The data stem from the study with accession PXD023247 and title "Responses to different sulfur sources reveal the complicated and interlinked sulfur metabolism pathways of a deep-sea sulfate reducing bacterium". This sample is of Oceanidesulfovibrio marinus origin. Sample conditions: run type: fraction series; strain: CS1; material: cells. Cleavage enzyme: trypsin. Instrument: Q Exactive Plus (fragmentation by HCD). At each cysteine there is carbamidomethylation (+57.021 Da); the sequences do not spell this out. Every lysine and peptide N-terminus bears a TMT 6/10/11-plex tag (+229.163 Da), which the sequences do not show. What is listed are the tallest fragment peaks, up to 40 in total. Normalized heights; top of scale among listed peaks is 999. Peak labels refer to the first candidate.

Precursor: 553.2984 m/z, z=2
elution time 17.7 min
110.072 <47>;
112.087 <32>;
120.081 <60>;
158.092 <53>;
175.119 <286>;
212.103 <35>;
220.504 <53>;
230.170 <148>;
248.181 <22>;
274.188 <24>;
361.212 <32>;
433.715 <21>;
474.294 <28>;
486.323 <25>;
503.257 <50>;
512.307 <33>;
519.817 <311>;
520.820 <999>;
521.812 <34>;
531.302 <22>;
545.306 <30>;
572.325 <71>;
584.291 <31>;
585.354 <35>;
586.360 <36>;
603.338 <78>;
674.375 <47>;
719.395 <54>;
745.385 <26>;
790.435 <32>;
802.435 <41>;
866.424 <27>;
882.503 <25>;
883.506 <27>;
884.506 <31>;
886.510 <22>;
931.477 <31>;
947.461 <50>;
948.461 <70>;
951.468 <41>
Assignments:
112.09	imm(R-NH3)
158.09	y1-NH3+
175.12	y1+
230.17	whole tag
361.21	b1+
474.29	b2+
503.26	y4+
603.34	b3+
674.38	b4+
745.39	y6+
802.44	b5+
931.48	b6+
Interpretation: MLEAQER (very strong, 99%)
Modifications: only the fixed ones; Bond coverage: 6 of 6; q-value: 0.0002; Observed mass: 1104.582 Da; Residues whose order the peaks leave open: none